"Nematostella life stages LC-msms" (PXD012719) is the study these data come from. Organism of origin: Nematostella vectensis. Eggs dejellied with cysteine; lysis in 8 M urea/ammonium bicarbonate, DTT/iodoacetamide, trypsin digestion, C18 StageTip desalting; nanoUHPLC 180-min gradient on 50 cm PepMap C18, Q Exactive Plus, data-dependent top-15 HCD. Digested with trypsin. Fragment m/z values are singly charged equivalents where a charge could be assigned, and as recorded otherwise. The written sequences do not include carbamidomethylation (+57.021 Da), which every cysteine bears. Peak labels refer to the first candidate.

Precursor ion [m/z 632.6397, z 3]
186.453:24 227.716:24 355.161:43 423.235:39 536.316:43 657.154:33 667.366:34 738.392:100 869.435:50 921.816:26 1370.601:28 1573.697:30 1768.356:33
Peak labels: 738.392 [y6] | 869.435 [y7] | 536.316 [y4] | 355.161 [int(PEQ)] | 423.235 [y3] | 667.366 [y5]
What it could be:
1. [Gln->pyro-Glu]-QEVFSPEQVMAMLFTR [fairly high, 90%]
Error: +0.8 ppm | Explained intensity: 61% | Protein match: Uncharacterized protein (NEMVEDRAFT_v1g233881, A7RFJ9) | Protein positions: 109-124 | Species: Nematostella vectensis